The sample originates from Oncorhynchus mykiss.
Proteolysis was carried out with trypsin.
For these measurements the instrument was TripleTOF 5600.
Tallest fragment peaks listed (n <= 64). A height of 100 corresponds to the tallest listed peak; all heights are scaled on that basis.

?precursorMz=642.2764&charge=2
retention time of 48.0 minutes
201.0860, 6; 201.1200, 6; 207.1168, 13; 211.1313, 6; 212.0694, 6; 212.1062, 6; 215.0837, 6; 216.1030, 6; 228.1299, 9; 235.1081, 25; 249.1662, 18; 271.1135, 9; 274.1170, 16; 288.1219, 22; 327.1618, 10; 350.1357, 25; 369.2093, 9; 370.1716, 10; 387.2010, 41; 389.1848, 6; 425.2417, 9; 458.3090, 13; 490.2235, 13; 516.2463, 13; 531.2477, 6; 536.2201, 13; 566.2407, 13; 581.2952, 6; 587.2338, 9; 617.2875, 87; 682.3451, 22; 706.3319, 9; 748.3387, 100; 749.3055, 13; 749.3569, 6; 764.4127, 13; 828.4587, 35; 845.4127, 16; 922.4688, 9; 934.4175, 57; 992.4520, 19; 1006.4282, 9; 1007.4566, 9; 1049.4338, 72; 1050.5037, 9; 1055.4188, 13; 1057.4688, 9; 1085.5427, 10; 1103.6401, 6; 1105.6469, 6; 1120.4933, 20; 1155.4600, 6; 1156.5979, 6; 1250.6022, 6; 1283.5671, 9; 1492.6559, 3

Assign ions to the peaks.
207.1168  a2
235.1081  b2
350.1357  b3
370.1716  y3-17
387.2010  y3
516.2463  y4
536.2201  b4
617.2875  y5
748.3387  y6
934.4175  y7
1049.4338  y8
1120.4933  y9

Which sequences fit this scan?
YADWMTEPDR [0.90]